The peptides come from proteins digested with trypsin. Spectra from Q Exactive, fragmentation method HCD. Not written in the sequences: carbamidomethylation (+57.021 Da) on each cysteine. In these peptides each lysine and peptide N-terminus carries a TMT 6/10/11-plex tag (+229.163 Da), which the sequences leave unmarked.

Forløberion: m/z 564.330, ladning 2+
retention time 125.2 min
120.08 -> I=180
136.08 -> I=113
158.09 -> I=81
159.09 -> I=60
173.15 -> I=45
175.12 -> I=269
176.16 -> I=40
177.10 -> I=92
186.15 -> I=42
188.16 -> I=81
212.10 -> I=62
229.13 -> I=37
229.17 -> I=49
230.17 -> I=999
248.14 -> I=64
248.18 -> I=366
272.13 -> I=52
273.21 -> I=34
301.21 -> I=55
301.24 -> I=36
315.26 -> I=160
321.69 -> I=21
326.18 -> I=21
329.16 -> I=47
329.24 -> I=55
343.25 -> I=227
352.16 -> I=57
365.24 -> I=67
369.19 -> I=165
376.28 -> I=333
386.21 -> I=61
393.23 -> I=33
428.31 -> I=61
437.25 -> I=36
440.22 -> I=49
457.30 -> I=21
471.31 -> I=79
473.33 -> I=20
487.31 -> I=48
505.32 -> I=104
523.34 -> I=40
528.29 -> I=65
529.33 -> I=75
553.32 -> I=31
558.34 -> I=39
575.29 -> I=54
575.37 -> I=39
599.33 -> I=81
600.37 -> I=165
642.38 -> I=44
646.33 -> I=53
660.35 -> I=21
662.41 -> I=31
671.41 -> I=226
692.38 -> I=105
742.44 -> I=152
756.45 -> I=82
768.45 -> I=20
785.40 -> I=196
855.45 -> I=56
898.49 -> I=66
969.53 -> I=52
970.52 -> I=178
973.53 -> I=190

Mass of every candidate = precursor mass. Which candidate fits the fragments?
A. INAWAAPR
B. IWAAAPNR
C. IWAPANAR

Final answer: B, IWAAAPNR. Compare the matched b and y ions: 4 for A, 11 for B and 8 for C.

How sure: 0.99
Identified fragments: 158.09 -> y1-NH3+; 159.09 -> immonium W; 175.12 -> y1+; 229.13 -> y4++; 230.17 -> tag ion; 272.13 -> y2-NH3+; 315.26 -> a1+; 329.16 -> WAA internal; 343.25 -> b1+; 369.19 -> y3-NH3+; 386.21 -> y3+; 440.22 -> y4-NH3+; 528.29 -> y5+; 529.33 -> b2+; 599.33 -> y6+; 600.37 -> b3+; 671.41 -> b4+; 742.44 -> b5+; 785.40 -> y7+